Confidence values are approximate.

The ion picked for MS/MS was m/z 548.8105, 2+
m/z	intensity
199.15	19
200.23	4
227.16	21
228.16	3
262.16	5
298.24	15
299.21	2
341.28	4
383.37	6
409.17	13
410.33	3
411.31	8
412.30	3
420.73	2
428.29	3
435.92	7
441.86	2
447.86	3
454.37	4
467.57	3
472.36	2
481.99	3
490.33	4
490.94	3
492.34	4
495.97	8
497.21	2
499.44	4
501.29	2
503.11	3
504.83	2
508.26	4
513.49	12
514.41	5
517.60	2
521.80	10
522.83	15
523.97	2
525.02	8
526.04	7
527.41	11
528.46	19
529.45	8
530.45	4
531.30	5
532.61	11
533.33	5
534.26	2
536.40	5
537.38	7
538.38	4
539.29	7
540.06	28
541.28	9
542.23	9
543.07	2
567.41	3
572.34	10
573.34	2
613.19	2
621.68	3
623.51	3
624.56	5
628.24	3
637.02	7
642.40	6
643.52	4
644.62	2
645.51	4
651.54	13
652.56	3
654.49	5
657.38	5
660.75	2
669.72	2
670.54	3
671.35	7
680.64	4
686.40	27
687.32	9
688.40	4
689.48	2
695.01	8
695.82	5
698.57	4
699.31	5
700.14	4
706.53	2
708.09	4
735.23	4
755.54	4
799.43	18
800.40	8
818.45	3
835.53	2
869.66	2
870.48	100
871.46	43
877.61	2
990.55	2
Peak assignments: 262.16 = y2, 409.17 = y3, 572.34 = y4, 686.40 = y5, 799.43 = y6, 870.48 = y7, 227.16 = b2, 298.24 = b3, 411.31 = b4, 835.53 = b7, 671.35 = b6-NH3, 818.45 = b7-NH3, 199.15 = a2, 540.06 = p-H2O^2+, 410.33 = y3 iso1, 412.30 = b4 iso1, 573.34 = y4 iso1, 687.32 = y5 iso1, 800.40 = y6 iso1, 871.46 = y7 iso1
Likeliest peptide: LIALNYFSR (0.99)
Molecular formula: C52H81N13O13 | Calculated mass: 1095.6077 Da | Error: -1.1 ppm | Share of listed intensity explained: 47% | Cleavages seen: 6 of 8

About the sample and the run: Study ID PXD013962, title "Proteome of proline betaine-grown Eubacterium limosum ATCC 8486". Source species: Eubacterium limosum. Proteolysis: trypsin. The spectra were recorded on Orbitrap Fusion. Fragment masses are of low resolution, good to about 0.5 m/z.